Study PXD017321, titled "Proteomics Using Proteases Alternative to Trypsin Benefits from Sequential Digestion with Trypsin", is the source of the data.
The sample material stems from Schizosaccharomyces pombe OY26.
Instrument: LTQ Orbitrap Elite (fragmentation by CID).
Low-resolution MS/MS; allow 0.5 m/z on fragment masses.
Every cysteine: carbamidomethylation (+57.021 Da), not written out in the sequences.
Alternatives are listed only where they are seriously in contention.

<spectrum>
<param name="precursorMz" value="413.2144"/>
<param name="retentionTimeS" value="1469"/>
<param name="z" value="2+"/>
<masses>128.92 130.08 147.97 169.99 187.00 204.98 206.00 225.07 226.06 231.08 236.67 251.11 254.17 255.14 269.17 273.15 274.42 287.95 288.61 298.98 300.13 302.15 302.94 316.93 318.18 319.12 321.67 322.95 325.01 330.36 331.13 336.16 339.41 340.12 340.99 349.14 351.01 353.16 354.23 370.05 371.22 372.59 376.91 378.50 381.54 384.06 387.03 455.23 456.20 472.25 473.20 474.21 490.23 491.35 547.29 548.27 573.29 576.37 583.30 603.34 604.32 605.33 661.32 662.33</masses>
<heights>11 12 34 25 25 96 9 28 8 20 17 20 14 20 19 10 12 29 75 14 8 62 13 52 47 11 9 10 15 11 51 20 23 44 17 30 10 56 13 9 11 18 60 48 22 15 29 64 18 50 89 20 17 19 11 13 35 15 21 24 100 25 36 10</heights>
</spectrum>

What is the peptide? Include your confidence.
QNKHIGE - confident, 99%

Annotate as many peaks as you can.
* 147.97 = y1
* 204.98 = y2
* 225.07 = b2-H2O
* 318.18 = y3
* 349.14 = y6(2+)
* 353.16 = b3-H2O
* 371.22 = b3
* 455.23 = y4
* 456.20 = y4 iso1
* 490.23 = b4-H2O
* 583.30 = y5
* 603.34 = b5-H2O

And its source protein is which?
Glutamyl endopeptidase (sspA, P0C1U8, Staphylococcus aureus), residues 172 to 178.

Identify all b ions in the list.
b3.